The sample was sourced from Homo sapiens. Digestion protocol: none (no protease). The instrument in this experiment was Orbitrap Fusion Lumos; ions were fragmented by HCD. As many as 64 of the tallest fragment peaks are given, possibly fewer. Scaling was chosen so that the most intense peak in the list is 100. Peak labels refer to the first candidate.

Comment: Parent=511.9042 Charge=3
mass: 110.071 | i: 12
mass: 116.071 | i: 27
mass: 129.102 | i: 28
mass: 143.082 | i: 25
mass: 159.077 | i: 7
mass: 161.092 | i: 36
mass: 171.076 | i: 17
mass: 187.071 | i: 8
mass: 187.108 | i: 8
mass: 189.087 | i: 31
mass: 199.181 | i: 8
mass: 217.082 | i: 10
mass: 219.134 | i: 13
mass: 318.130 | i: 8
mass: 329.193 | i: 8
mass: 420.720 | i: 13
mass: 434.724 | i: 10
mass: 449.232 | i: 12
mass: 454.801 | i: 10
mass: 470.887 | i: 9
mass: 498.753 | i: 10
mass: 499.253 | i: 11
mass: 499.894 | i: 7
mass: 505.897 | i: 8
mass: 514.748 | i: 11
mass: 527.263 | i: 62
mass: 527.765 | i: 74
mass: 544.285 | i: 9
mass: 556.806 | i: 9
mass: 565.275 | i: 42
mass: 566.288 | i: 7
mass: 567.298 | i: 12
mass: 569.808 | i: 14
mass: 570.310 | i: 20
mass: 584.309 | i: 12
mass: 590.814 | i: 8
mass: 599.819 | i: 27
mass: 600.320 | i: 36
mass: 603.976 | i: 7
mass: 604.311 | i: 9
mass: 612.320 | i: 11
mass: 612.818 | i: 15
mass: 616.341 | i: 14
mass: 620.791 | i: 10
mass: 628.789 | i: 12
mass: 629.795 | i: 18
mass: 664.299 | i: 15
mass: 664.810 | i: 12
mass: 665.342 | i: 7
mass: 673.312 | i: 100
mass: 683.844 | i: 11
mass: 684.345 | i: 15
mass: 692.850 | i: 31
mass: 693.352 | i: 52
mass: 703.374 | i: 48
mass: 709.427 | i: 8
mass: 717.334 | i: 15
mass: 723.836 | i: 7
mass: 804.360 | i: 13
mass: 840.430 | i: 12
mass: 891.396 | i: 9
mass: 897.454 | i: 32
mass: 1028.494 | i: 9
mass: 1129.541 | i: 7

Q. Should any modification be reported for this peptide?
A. None.

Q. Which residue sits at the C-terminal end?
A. Alanine (A).

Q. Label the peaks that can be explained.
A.
673.312	y13(2+)
703.374	y7
565.275	y11(2+)
161.092	y2
897.454	y9
189.087	b2
143.082	y2-H2O
629.795	y12(2+)
171.076	b2-H2O
616.341	y6
420.720	y8(2+)
449.232	y9(2+)
840.430	y8
110.071	immonium H
514.748	y10(2+)
620.791	y12-H2O(2+)
1028.494	y10
318.130	int. TSE
505.897	prec-H2O(3+)
723.836	y14(2+)
1129.541	y11

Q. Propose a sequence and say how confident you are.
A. STSETMGHSADRLAA
Confidence in the match: 99%

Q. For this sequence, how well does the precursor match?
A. Since the calculated m/z is 511.9036, the error works out to +1.2 ppm.